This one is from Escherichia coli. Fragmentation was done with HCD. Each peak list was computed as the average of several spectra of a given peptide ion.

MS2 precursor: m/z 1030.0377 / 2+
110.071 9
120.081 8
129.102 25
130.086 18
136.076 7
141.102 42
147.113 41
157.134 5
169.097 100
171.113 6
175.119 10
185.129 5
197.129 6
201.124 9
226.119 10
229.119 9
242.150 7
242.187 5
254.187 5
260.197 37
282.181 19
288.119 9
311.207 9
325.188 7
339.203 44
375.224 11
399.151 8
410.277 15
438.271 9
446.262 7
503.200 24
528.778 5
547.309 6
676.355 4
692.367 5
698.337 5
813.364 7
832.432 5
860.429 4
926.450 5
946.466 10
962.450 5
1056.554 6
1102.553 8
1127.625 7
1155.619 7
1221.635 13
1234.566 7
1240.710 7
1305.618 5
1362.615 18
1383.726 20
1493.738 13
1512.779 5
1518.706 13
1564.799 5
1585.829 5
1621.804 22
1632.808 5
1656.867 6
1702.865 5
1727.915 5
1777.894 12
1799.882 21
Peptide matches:
- PAIGVGAGNTPVVIDETADIK and a sodium ion in place of a proton (+21.982 Da), position not fixed by the fragments	firm
From protein: Bifunctional aldehyde-alcohol dehydrogenase AdhE (adhE, P0A9Q7)
Peak labels: b2 = 169.097 | b4 = 339.203 | a2 = 141.102 | y1 = 147.113 | y2 = 260.197 | y1-H2O = 129.102 | y16 = 1621.804 | b19 = 1799.882 | b15 = 1383.726 | b3 = 282.181 | y1-NH3 = 130.086 | a5 = 410.277 | y11 = 1221.635 | y14 = 1493.738 | y18 = 1777.894 | y3 = 375.224 | int DI = 229.119 | int DI-CO = 201.124 | b5 = 438.271 | int TAD = 288.119 | a4 = 311.207 | y4 = 446.262 | int AIG = 242.150 | y7 = 813.364 | int IG = 171.113 | y5 = 547.309 | int PV = 197.129 | y15 = 1564.799 | y8 = 926.450 | y2-H2O = 242.187 | int AI-CO = 157.134 | a3 = 254.187 | b16 = 1512.779 | y17-H2O = 1702.865 | int AI = 185.129 | y6 = 676.355